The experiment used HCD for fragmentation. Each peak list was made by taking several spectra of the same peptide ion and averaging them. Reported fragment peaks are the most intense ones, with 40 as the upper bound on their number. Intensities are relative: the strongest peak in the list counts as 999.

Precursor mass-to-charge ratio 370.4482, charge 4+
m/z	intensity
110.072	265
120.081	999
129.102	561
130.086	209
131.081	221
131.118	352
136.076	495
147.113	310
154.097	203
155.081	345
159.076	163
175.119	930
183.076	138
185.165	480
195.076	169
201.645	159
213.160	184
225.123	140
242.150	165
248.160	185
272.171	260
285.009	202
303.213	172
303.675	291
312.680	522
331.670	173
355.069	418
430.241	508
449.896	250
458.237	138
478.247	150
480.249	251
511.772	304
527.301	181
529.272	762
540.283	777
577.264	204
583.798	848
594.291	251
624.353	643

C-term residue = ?
Arginine, written R.

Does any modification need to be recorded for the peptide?
None to report.

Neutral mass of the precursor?
The value is 1477.764 Da, the product of (m/z − 1.00728) and 4.

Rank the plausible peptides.
IQASGYGRDEVKR (confidence 99%)

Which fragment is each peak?
175.119	y1
303.213	y2
201.645	y3++
430.241	y7++
511.772	y8++
540.283	y9++
583.798	y10++
242.150	b2
225.123	b2-NH3
136.076	Imm-Y

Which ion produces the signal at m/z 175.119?
It is y1 at m/z 175.119: the last residue (R), charge 1+.

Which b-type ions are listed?
b2.

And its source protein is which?
Acetolactate synthase isozyme 3 small subunit (ilvH, P00894), residues 91 to 103.

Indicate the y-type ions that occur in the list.
y1, y2, y3, y7, y8, y9 and y10.